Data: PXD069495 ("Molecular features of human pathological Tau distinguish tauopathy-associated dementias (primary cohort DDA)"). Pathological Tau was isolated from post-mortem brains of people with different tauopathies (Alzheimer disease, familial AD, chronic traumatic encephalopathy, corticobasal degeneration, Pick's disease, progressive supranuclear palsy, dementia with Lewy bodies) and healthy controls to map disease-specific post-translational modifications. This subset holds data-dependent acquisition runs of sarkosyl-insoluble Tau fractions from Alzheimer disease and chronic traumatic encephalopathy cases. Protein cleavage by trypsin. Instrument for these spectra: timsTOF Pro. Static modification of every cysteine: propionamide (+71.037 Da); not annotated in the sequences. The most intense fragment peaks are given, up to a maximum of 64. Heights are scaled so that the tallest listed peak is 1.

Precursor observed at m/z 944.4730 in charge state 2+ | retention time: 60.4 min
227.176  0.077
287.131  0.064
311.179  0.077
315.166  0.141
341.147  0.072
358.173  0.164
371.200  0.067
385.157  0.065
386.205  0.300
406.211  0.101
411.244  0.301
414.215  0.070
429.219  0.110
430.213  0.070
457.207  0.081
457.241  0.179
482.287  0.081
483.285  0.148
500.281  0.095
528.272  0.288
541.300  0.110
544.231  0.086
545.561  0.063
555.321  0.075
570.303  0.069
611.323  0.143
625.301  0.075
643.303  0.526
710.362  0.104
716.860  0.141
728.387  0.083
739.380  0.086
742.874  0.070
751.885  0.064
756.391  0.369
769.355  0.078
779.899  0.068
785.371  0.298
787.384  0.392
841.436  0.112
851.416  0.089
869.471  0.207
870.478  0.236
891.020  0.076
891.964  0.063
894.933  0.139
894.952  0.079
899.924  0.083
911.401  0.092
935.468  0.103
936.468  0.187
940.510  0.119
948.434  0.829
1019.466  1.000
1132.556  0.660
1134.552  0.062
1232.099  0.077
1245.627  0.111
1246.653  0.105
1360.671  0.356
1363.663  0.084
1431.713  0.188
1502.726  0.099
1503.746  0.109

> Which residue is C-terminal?
R, arginine.

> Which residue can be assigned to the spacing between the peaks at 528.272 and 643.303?
The residue mass of aspartate (D) is 115.027, which matches the gap of 115.031.

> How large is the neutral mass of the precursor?
The value is 1886.931 Da, the product of (m/z − 1.00728) and 2.

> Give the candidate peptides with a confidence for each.
VSQAAADLLAYCEAHVR
Assignment confidence: 99%

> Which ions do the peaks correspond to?
1019.466 is y8 | 948.434 is y7 | 1132.556 is y9 | 643.303 is b7 | 787.384 is y14²⁺ | 756.391 is b8 | 1360.671 is y11 | 411.244 is y3 | 386.205 is b4 | 785.371 is y6 | 528.272 is b6 | 869.471 is b9 | 1431.713 is y12 | 457.241 is b5 | 358.173 is int SQAA | 611.323 is y5 | 315.166 is b3 | 894.933 is y16²⁺ | 940.510 is b10 | 1245.627 is y10 | 935.468 is p-H2O²⁺ | 1502.726 is y13 | 500.281 is a6 | 851.416 is y15²⁺ | 482.287 is y4 | 227.176 is int LL | 625.301 is b7-H2O | 742.874 is y13-H2O²⁺ | 751.885 is y13²⁺

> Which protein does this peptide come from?
Guanine nucleotide-binding protein G(I)/G(S)/G(O) subunit gamma-4 (GNG4, P50150), residues 34 to 50.

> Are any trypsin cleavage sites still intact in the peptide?
None were missed.

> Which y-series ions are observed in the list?
y3, y4, y5, y6, y7, y8, y9, y10, y11, y12, y13, y14, y15 and y16.

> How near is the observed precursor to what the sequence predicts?
Calculated m/z 944.4727 implies an error of +0.3 ppm.